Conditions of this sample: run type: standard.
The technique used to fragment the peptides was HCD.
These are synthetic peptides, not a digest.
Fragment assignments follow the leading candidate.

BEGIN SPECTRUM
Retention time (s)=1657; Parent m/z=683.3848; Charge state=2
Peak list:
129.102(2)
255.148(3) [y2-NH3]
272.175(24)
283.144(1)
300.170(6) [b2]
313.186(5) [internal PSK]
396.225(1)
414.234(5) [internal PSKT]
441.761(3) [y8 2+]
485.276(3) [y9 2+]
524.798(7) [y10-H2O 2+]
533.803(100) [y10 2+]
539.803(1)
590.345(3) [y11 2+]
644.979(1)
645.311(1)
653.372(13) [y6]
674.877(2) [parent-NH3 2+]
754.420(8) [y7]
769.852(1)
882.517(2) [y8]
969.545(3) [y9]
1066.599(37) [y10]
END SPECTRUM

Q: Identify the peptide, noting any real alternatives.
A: WIPSKTPNVAPR, 99%

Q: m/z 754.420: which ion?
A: Assignment for m/z 754.420: y7, i.e. the last 7 residues (TPNVAPR), charge 1+.

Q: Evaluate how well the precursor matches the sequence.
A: The calculated value is m/z 683.3855, and the resulting error is -1.0 ppm.